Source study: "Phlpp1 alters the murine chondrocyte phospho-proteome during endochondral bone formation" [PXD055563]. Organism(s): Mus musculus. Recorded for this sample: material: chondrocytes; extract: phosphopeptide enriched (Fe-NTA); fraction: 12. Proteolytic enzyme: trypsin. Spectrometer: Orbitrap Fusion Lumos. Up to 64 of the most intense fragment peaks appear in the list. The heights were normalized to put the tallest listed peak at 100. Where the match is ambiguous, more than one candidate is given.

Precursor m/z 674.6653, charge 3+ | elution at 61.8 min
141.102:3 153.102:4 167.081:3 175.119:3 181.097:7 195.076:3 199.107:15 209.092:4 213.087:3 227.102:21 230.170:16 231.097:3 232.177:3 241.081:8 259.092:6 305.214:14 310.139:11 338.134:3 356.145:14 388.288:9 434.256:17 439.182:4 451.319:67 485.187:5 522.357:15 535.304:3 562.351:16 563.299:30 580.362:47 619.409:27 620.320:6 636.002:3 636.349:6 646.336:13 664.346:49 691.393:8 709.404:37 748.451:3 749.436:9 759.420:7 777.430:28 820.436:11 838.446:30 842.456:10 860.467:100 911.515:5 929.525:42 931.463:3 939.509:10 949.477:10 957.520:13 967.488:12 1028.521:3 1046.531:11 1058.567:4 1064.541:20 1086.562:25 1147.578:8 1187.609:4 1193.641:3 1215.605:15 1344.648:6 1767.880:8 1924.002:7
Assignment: [+304.2071]-EETLT[+79.9663]PEEEEK[+304.2071], 99%
PTMs: a TMTpro tag on the N-terminus, phosphorylation on T5 and a TMTpro tag on K11
Molecular formula: C71[13C]14H139N14[15N]4O35P
Calculated monoisotopic mass: 2020.9739 Da
Precursor error: +0.1 ppm
Matched intensity: 76%
Backbone bonds with an ion: 10 of 10
Neutral mass: 2020.974 Da
Explained peaks: 451.319 y1 | 580.362 y2 | 709.404 y3 | 838.446 y4 | 967.488 y5 | 1064.541 y6 | 434.256 b1 | 563.299 b2 | 664.346 b3 | 777.430 b4 | 562.351 y2-H2O | 691.393 y3-H2O | 820.436 y4-H2O | 949.477 y5-H2O | 1046.531 y6-H2O | 1147.578 y7-H3PO4 | 646.336 b3-H2O | 759.420 b4-H2O | 860.467 b5-H3PO4 | 957.520 b6-H3PO4 | 1086.562 b7-H3PO4 | 1215.605 b8-H3PO4 | 1344.648 b9-H3PO4 | 535.304 a2 | 636.349 a3 | 749.436 a4 | 199.107 PE-CO internal | 209.092 PE-H2O internal | 213.087 ET-H2O internal | 227.102 PE internal | 231.097 ET internal | 241.081 EE-H2O internal | 259.092 EE internal | 338.134 PEE-H2O internal | 356.145 PEE internal | 485.187 PEEE internal | 305.214 tag ion